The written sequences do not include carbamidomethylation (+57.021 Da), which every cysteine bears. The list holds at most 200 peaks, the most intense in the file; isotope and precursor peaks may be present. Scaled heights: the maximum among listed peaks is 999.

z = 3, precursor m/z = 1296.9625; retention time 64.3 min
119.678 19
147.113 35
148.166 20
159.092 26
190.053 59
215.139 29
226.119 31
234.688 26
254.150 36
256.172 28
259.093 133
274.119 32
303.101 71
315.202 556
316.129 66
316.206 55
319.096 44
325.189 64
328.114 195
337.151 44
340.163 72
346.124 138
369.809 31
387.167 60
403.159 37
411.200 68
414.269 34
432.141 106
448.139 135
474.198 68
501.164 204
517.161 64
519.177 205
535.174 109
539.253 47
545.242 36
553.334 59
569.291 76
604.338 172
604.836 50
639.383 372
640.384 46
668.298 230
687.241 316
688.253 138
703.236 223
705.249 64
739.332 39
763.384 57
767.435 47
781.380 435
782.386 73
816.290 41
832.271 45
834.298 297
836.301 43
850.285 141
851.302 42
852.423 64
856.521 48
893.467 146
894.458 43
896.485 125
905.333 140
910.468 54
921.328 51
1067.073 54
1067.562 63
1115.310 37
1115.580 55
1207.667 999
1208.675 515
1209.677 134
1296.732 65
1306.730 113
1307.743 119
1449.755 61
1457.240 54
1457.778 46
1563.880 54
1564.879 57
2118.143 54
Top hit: [Acetyl]-MEESWEAAPGGQAGAELPM[Oxidation]EPVGSLVPTLEQPQVPAK
Est. probability: 0.90
Calculated monoisotopic mass: 3887.8598 Da | Error: +1.5 ppm | Matched intensity: 68% | Bond coverage: 17 of 36 | Source protein: Killer cell lectin-like receptor subfamily G member 2 (KLRG2, A4D1S0) | Order not shown by the fragments: M1-E2, P9-L17, P18-V22, G23-L25, P27-L29, P32-Q33, P35-A36
Interpreted peaks:
147.113  y1
315.202  y3
414.269  y4
639.383  y6
767.435  y7
896.485  y8
1207.667  y11
604.338  y11²⁺
1306.730  y12
1563.880  y15
1067.073  y20²⁺
1457.240  y29²⁺
303.101  b2
432.141  b3
519.177  b4
705.249  b5
834.298  b6
905.333  b7
501.164  b4-H2O
687.241  b5-H2O
816.290  b6-H2O
215.139  internal TL
226.119  internal QP
254.150  internal PVG
259.093  internal EE
274.119  internal SW
316.129  internal WE
325.189  internal PQV
328.114  internal EES-H2O
340.163  internal PGGQ
346.124  internal EES
387.167  internal WEA
403.159  internal ESW
411.200  internal PGGQA
474.198  internal SWEA
553.334  internal PVGSLV
569.291  internal PTLEQ
159.092  imm. W
316.206  y3 isotope
604.836  y11²⁺ isotope
640.384  y6 isotope
1208.675  y11 isotope
1209.677  y11 2nd isotope
1307.743  y12 isotope
1564.879  y15 isotope

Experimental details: Sample from Homo sapiens. Cleavage enzyme: trypsin. Precursors were fragmented using HCD.